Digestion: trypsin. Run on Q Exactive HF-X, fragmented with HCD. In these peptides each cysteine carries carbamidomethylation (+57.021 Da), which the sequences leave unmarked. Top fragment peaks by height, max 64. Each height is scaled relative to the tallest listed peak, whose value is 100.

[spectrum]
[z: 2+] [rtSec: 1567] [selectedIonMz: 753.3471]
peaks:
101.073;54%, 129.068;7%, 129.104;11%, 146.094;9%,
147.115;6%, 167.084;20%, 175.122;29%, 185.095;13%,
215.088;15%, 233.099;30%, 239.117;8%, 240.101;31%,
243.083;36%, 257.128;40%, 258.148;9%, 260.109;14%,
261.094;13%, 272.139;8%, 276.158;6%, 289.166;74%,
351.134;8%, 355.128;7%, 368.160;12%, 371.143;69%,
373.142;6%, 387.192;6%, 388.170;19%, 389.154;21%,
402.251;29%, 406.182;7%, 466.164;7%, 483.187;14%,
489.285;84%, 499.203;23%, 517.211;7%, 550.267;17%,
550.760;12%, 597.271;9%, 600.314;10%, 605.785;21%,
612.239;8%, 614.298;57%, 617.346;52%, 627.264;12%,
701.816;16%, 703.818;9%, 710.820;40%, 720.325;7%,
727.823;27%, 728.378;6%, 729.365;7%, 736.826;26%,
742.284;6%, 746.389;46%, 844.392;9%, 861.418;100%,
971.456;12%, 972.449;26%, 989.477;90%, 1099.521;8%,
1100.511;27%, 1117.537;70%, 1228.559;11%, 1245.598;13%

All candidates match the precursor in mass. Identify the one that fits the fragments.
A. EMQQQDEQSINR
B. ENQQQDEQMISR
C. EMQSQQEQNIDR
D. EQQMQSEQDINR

A: EMQQQDEQSINR. The number of matched b and y ions is 13 for A, 1 for B, 5 for C and 6 for D.

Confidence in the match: firm
Peaks accounted for: y1 = 175.122, y2 = 289.166, y3 = 402.251, y4 = 489.285, y5 = 617.346, y6 = 746.389, y7 = 861.418, y8 = 989.477, y9 = 1117.537, y10 = 1245.598, b2 = 261.094, b3 = 389.154, b4 = 517.211, y2-NH3 = 272.139, y5-NH3 = 600.314, y6-H2O = 728.378, y6-NH3 = 729.365, y7-NH3 = 844.392, y8-NH3 = 972.449, y9-H2O = 1099.521, y9-NH3 = 1100.511, y9-H2O 2+ = 550.267, y9-NH3 2+ = 550.760, y10-H2O 2+ = 614.298, b2-H2O = 243.083, b3-H2O = 371.143, b4-H2O = 499.203, b5-H2O = 627.264, a2 = 233.099, internal QQ = 257.128, internal MQ = 260.109, internal QDE-H2O = 355.128, internal QDE = 373.142, internal MQQ = 388.170, imm Q = 101.073